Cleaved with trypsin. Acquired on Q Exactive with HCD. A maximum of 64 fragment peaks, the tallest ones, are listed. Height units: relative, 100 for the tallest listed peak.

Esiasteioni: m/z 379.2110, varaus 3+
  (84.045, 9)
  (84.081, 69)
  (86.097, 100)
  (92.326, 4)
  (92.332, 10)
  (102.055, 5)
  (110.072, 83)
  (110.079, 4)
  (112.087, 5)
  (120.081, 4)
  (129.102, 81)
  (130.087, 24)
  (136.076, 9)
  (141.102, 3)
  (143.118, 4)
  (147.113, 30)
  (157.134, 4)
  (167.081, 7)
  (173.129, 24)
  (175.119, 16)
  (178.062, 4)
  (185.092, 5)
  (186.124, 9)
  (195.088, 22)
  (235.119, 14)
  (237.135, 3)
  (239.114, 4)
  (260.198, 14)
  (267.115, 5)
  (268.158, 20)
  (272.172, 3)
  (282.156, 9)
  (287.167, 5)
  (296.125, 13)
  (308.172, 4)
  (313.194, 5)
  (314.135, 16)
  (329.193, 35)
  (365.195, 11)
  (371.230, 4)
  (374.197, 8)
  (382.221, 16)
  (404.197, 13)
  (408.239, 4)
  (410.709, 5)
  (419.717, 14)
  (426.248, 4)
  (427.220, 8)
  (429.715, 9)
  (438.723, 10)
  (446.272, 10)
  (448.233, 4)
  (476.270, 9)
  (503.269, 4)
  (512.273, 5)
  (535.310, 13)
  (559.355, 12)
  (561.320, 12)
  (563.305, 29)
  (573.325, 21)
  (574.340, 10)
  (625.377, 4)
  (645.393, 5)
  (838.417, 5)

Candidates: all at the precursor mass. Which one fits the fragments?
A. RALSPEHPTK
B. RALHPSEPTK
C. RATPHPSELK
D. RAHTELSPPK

Answer: C
Counting the matched b and y ions gives 1 for A, 1 for B, 11 for C and 1 for D.

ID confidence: 90%
Ions assigned: 84.045 = imm(E-18), 84.081 = imm(K-17), 86.097 = imm(L/I), 102.055 = imm(E), 110.072 = imm(H), 112.087 = imm(R-17), 129.102 = y1-18, 130.087 = y1-17, 147.113 = y1, 167.081 = int PS-18, 185.092 = int PS, 235.119 = int PH, 260.198 = y2, 282.156 = b5(2+), 287.167 = y5(2+), 296.125 = int PSE-18, 314.135 = int PSE, 329.193 = b3, 365.195 = b7-18(2+), 371.230 = y3-18, 374.197 = b7(2+), 408.239 = b4-18, 426.248 = b4, 427.220 = int PSEL, 429.715 = b8-18(2+), 438.723 = b8(2+), 476.270 = y4, 535.310 = a5, 563.305 = b5, 573.325 = y5